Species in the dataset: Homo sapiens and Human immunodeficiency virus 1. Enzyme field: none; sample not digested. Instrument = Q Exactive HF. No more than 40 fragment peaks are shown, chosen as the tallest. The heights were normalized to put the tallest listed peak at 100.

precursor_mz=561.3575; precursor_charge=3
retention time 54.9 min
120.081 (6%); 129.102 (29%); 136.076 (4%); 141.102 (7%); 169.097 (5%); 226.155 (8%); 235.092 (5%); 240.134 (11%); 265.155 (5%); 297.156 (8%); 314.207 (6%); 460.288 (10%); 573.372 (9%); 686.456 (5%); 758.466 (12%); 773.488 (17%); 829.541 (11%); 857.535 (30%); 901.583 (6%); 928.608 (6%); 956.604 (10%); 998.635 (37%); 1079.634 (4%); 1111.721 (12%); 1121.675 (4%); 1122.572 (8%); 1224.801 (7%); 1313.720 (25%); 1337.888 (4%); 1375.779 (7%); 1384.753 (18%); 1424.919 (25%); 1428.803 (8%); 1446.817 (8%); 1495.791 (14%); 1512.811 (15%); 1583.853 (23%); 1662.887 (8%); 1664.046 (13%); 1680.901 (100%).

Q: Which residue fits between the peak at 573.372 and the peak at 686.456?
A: Spacing 113.084 -> leucine or isoleucine (L/I), residue mass 113.084.

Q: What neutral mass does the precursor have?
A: 1681.051 Da, the result of (m/z minus 1.00728) times 3.

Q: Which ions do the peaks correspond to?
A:
240.13	b2-H2O
314.21	SII internal
460.29	y4
573.37	y5
686.46	y6
773.49	y7
901.58	y8
998.64	y9
1111.72	y10
1224.80	y11
1337.89	y12
1424.92	y13

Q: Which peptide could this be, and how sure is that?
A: EKSIILPKSLISVVR
Assignment confidence: confident, 99%
Competing matches: nothing close
Another precursor seems to contribute: PAQAPKRTQAPTKASE/3 at m/z 560.97, with b2 169.10, y2 235.09, b3 297.16, y12 1313.72, b13 1375.78, y13 1384.75, b14 1446.82, y14 1512.81, y15 1583.85